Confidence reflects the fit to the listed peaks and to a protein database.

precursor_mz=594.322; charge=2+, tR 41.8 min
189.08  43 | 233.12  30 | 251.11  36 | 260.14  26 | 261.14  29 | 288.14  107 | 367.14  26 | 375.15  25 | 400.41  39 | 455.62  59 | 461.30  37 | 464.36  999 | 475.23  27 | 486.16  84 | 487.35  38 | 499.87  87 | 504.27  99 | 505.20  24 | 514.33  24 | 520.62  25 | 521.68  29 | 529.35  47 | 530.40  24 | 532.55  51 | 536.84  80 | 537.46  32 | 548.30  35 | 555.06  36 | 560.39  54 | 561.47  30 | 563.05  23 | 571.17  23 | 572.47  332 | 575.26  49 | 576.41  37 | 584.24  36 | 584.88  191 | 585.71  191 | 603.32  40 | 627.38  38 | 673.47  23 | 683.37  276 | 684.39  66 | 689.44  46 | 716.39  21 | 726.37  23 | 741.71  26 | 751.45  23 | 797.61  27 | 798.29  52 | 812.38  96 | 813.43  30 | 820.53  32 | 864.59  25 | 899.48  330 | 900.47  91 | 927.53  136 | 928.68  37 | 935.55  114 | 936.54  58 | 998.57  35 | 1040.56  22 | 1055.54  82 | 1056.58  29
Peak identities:
m/z 475.23: y3
m/z 603.32: y4
m/z 716.39: y5
m/z 927.53: y7
m/z 464.36: y7^2
m/z 1040.56: y8
m/z 261.14: b2
m/z 812.38: y6-H2O
m/z 233.12: a2
m/z 928.68: y7 iso1
Sequence: FLPNLQYHR, 0.98
Modified residues: none; Calculated mass: 1186.6247 Da; Intensity explained: 29%; Source protein: Large ribosomal subunit protein bL28 (rpmB, A0A1E7YM95); Protein positions: 29-37; Taxon: Acidithiobacillus caldus; Residues the ladder does not order: P3-N4, Y7-R9

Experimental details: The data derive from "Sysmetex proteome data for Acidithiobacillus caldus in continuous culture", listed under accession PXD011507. Sample organism: Acidithiobacillus caldus. Experimental condition: strain: DSM 8584; genome: GCF_000175575.2; setting: axenic continuous culture, 38 °C; medium: Mackintosh basal salt medium with 5 mM potassium tetrathionate, pH 2.0. Digestion was done with trypsin. MS2 spectra: CID, acquired on LTQ Orbitrap Elite. Fragment m/z values are accurate only to about 0.5.